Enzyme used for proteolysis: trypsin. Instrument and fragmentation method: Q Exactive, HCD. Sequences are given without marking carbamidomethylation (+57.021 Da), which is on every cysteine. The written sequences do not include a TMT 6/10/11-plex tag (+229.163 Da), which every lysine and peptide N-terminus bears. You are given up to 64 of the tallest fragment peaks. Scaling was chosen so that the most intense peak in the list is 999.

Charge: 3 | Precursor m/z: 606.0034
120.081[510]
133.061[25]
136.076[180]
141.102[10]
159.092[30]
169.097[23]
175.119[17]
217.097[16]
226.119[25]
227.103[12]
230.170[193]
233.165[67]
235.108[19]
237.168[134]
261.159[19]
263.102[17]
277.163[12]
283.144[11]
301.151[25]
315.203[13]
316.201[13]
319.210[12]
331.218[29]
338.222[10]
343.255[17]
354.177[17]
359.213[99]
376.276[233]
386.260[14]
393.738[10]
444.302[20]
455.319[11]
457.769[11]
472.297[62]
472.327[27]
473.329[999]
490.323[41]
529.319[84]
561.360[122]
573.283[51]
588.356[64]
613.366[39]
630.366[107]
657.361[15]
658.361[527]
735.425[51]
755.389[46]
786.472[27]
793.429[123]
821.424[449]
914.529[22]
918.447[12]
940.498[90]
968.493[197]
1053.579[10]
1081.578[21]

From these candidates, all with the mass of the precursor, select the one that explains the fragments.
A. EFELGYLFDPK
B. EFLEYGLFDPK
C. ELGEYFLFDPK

It is C, ELGEYFLFDPK.

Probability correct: 0.99
Peak annotations: {"F immonium": 120.081, "Y immonium": 136.076, "tag ion": 230.170, "internal-FL-CO": 233.165, "internal-FD-CO": 235.108, "y2++": 237.168, "internal-FL": 261.159, "internal-FD": 263.102, "a1": 331.218, "b1": 359.213, "y1": 376.276, "a2": 444.302, "y2-H2O": 455.319, "b2": 472.297, "y2": 473.329, "b3": 529.319, "y3": 588.356, "a4": 630.366, "b4": 658.361, "y4": 735.425, "a5": 793.429, "b5": 821.424, "a6": 940.498, "b6": 968.493, "a7": 1053.579, "b7": 1081.578}